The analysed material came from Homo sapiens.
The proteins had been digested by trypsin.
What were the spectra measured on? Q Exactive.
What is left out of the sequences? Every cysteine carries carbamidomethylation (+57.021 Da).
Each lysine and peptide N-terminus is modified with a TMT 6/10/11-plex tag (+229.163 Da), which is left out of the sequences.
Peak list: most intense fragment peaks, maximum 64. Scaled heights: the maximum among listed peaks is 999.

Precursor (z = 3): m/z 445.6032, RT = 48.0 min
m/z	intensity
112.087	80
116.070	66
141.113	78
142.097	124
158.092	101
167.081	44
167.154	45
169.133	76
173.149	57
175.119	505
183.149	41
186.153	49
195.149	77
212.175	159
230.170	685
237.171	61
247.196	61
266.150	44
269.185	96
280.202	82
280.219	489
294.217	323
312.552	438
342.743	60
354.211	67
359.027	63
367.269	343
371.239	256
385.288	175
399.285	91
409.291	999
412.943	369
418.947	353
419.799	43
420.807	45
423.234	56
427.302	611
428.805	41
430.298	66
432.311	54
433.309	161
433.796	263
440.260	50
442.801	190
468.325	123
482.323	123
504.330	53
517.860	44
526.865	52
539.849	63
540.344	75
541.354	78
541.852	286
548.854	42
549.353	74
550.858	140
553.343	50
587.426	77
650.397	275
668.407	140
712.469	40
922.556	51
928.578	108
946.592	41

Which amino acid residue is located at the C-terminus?
Arginine [R].

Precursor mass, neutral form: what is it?
M = (m/z − 1.00728) × 3 = 1333.788 Da.

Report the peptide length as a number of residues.
Number of residues: 7.

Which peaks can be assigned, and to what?
  175.119 y1
  371.239 y3
  587.426 b1
  294.217 b1++
  342.743 b2++
  399.285 b3++
  158.092 y1-NH3
  354.211 y3-NH3
  440.260 y4-H3PO4
  553.343 y5-H3PO4
  650.397 y6-H3PO4
  433.796 b4-H3PO4++
  482.323 b5-H3PO4++
  412.943 p-H3PO4+++
  112.087 imm R-NH3
  230.170 tag ion

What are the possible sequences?
- KPLS(+79.97)PVR	99%

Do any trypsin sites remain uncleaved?
Count: 0.